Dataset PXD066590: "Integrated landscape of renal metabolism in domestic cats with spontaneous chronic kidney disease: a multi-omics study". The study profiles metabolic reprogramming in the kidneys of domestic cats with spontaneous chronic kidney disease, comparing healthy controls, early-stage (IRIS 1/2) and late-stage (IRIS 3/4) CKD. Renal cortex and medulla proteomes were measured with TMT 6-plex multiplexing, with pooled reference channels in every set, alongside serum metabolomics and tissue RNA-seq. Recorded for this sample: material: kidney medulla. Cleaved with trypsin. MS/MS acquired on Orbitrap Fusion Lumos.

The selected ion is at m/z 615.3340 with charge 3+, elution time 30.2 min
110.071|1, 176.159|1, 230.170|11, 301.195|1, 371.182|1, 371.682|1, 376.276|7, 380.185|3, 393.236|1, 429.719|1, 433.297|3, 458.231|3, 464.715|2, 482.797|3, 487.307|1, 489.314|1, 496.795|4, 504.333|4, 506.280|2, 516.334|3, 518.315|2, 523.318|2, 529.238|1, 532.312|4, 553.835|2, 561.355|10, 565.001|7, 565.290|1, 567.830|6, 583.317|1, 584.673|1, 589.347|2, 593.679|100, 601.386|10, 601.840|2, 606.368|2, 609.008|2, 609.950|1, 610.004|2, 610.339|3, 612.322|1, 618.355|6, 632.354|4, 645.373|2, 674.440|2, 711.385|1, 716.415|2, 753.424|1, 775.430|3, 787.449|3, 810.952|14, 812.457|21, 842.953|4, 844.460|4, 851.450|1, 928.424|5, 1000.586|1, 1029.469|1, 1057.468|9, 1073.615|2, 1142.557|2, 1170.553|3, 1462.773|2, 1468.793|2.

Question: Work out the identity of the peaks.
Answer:
m/z 376.276: y1 +K[TMT6plex]
m/z 504.333: y2 +Q
m/z 561.355: y3 +G
m/z 674.440: y4 +I
m/z 393.236: b3 +RHV
m/z 928.424: b8
m/z 464.715: b8(2+)
m/z 1057.468: b9 +E
m/z 529.238: b9(2+)
m/z 1170.553: b10 +L
m/z 487.307: y2-17
m/z 1029.469: a9
m/z 1142.557: a10
m/z 110.071: imm H
m/z 230.170: whole tag

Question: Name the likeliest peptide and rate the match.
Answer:
  RHVFGESDELIGQK[TMT6plex] (very strong, 99%)